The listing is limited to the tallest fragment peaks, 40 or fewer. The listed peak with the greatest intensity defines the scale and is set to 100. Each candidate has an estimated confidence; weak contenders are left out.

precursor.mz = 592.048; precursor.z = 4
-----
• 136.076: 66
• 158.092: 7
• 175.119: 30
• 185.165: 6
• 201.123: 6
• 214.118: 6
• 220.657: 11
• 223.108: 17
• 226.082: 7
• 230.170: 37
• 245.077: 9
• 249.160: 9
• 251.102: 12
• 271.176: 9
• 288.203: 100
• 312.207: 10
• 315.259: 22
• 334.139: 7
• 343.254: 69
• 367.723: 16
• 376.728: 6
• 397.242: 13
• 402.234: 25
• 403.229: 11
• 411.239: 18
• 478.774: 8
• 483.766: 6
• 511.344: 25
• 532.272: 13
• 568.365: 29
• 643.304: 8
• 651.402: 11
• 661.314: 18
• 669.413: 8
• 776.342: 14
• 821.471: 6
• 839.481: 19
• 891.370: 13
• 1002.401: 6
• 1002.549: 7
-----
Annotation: y1 +R 175.119; y2 +L 288.203; y3 +D 403.229; y4 +E 532.272; y5 +E 661.314; y6 +D 776.342; y7 +D 891.370; b1 +(tmt)-I 343.254; b3 +PA 511.344; b4 +G 568.365; b5 +T 669.413; y1-NH3 158.092; y2-NH3 271.176; y5-H2O 643.304; y8-NH3 1002.401; b5-H2O 651.402; b7-H2O 839.481; b8-H2O 1002.549; a1 315.259; internal-VN 214.118; internal-SY-CO 223.108; internal-DE 245.077; internal-SY 251.102; imm(Y) 136.076; intact tag 230.170
Top hit: (tmt)-IPAGTTSYLVNQDDEEDLR
Probability: 50%
Lower-ranked matches: (tmt)-LPAGTTSYLVNQDDEEDLR (50%)
Measured neutral mass: 2364.163 Da

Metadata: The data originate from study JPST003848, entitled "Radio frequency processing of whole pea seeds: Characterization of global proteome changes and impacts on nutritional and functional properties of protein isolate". Source species: Lathyrus oleraceus subsp. oleraceus. Sample details: material: seed protein isolate. Digestion: trypsin. Data were collected with HCD fragmentation on Q Exactive.